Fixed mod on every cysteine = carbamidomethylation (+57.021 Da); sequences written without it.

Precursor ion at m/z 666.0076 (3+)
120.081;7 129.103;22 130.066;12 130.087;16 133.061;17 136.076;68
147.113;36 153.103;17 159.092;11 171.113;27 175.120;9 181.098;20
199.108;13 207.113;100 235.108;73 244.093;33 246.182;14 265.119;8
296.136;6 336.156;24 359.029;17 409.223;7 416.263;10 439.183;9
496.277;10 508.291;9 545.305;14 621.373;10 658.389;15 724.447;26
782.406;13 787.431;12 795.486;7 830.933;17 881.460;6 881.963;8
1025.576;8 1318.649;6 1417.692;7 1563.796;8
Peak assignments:
  129.103 y1-18
  130.087 y1-17
  136.076 Imm-Y
  147.113 y1
  171.113 internal-TP-28
  181.098 internal-TP-18
  199.108 internal-TP
  207.113 a2
  235.108 b2
  246.182 y2
  265.119 internal-YT
  336.156 b3
  439.183 internal-PPED
  496.277 y4
  782.406 y13(2+)
  830.933 y14(2+)
  881.460 y15(2+)
  881.963 y15(2+)+i
  1563.796 y13
Likeliest peptide: AYTPPEDLQSRLESYVK
Match confidence: 90%
Formula: C89H138N22O30 | Calculated monoisotopic mass: 1994.9949 Da | Bond coverage: 6 of 16 | Observed mass: 1995.001 Da | Residues whose order the peaks leave open: A1-Y2, P5-E13, S14-Y15

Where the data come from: The sample derives from Homo sapiens. The sample: strain: HEK293T; material: cells; method: Q Exactive, data-dependent MS/MS. The protease used was trypsin. The technique used to fragment the peptides was HCD.